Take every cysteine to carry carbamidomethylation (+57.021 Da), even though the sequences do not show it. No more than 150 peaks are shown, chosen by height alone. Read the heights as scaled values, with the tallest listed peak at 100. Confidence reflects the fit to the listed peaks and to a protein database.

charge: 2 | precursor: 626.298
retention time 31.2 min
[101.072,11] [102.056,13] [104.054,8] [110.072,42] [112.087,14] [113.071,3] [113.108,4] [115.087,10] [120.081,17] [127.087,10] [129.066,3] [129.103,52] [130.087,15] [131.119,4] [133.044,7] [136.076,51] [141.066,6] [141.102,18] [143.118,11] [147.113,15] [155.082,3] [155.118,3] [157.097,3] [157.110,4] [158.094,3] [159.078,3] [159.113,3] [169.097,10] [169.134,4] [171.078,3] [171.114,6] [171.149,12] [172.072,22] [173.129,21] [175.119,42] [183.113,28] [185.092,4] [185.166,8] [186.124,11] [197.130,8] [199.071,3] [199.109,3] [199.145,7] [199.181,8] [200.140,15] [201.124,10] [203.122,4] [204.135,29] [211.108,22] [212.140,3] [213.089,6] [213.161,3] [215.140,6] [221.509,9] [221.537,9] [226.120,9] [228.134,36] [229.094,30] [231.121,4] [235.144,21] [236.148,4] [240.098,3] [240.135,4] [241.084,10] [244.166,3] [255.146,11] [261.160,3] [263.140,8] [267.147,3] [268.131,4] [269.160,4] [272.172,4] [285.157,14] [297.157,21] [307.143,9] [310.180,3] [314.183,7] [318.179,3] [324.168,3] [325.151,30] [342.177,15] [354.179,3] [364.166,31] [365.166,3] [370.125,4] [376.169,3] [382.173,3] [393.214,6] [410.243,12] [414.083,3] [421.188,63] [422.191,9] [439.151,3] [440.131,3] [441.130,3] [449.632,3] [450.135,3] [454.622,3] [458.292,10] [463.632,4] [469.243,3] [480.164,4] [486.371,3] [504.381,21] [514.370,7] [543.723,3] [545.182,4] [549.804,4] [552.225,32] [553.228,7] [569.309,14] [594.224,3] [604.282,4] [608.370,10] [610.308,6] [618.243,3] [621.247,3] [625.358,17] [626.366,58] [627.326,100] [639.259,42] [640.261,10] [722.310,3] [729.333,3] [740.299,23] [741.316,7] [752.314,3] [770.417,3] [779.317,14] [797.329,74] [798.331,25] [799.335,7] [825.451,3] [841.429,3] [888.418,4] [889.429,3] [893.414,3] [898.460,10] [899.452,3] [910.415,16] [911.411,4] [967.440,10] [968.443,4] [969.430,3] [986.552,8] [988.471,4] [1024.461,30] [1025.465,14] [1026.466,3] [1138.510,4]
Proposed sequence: LNGGLGTSMGCKG, probability 99%
Modifications: only the fixed ones
Matched intensity: 38%
From protein: UTP--glucose-1-phosphate uridylyltransferase (UGP2, Q16851)
Location: 113-125
Neutral mass: 1250.581 Da
Peak annotations: 204.135 [y(2)]; 364.166 [y(3)]; 421.188 [y(4)]; 552.225 [y(5)]; 639.259 [y(6)]; 740.299 [y(7)]; 797.329 [y(8)]; 910.415 [y(9)]; 967.440 [y(10)]; 1024.461 [y(11)]; 1138.510 [y(12)]; 228.134 [b(2)]; 285.157 [b(3)]; 342.177 [b(4)]; 888.418 [b(10)]; 186.124 [y(2)-H2O]; 621.247 [y(6)-H2O]; 779.317 [y(8)-H2O]; 211.108 [b(2)-NH3]; 267.147 [b(3)-H2O]; 268.131 [b(3)-NH3]; 324.168 [b(4)-H2O]; 325.151 [b(4)-NH3]; 200.140 [a(2)]; 314.183 [a(4)]; 229.094 [internal NGG]; 104.054 [Imm-M]; 133.044 [Imm-C(cam)]; 365.166 [y(3) M+1]; 422.191 [y(4) M+1]; 553.228 [y(5) M+1]; 640.261 [y(6) M+1]; 798.331 [y(8) M+1]; 799.335 [y(8) M+2]; 911.411 [y(9) M+1]; 968.443 [y(10) M+1]; 1025.465 [y(11) M+1]; 1026.466 [y(11) M+2]

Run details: organism=Homo sapiens. How were the ions fragmented? By HCD.